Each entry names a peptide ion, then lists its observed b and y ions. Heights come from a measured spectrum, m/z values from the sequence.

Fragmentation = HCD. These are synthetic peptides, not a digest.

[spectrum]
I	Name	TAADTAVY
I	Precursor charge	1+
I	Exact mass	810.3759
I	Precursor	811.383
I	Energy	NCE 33
173.0921 : 84 = b2
182.0812 : 6 = y1
244.1292 : 32 = b3
281.1496 : 15 = y2
359.1561 : 100 = b4
460.2038 : 38 = b5
531.2409 : 71 = b6
630.3093 : 9 = b7

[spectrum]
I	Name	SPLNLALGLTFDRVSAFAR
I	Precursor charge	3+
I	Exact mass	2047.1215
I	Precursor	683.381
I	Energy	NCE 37
175.1190 : 22 = y1
185.0921 : 27 = b2
246.1561 : 2 = y2
298.1761 : 14 = b3
393.2245 : 2 = y3
403.7352 : 35 = y7++
412.2191 : 14 = b4
525.3031 : 4 = b5
534.7829 : 2 = y9++
551.2936 : 8 = y5
585.3067 : 6 = y10++
596.3402 : 2 = b6
641.8488 : 7 = y11++
650.3621 : 10 = y6
670.3595 : 45 = y12++
726.9016 : 53 = y13++
762.4201 : 100 = y14++
806.4631 : 7 = y7
818.9621 : 45 = y15++
875.9836 : 90 = y16++
901.9936 : 1 = b17++
932.5256 : 43 = y17++
1068.5585 : 1 = y9
1169.6062 : 2 = y10

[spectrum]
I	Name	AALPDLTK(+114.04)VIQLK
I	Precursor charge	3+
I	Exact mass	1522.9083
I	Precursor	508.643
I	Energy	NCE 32
143.0815 : 19 = b2
147.1128 : 9 = y1
256.1656 : 7 = b3
260.1969 : 13 = y2
388.2554 : 12 = y3
421.7766 : 3 = y6++
472.3004 : 4 = y7++
501.3395 : 20 = y4
528.8424 : 5 = y8++
586.3559 : 3 = y9++
600.4079 : 19 = y5
634.8823 : 100 = y10++
691.4243 : 16 = y11++
842.5458 : 11 = y6
943.5935 : 14 = y7
1056.6776 : 8 = y8
1171.7045 : 9 = y9
1268.7572 : 3 = y10

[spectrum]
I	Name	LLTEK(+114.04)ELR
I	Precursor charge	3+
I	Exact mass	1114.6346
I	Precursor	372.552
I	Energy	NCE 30
175.1190 : 47 = y1
227.1754 : 35 = b2
288.2030 : 85 = y2
328.2231 : 3 = b3
330.1954 : 10 = y4++
394.7167 : 6 = y5++
417.2456 : 95 = y3
445.2405 : 27 = y6++
501.7826 : 5 = y7++
659.3835 : 100 = y4
788.4261 : 53 = y5
889.4738 : 30 = y6

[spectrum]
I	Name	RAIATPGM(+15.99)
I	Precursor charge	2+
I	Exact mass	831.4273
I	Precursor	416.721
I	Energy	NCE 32
166.0532 : 90 = y1
223.0747 : 51 = y2
228.1455 : 3 = b2
257.1608 : 1 = b5++
320.1275 : 82 = y3
341.2296 : 13 = b3
412.2667 : 31 = b4
421.1751 : 3 = y4
513.3143 : 100 = b5
610.3671 : 1 = b6
667.3886 : 42 = b7

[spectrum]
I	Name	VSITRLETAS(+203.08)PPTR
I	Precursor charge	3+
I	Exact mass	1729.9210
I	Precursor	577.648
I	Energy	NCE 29
175.1190 : 16 = y1
187.1077 : 44 = b2
235.6397 : 25 = y4++
373.2194 : 16 = y3
400.2372 : 4 = b7++
401.2395 : 3 = b4
450.7611 : 3 = b8++
470.2722 : 93 = y4
665.8517 : 4 = y10++
716.3755 : 40 = y11++
760.3835 : 11 = y5
772.9175 : 100 = y12++
799.4672 : 24 = b7
816.4336 : 85 = y13++
831.4207 : 3 = y6
900.5149 : 4 = b8
932.4683 : 3 = y7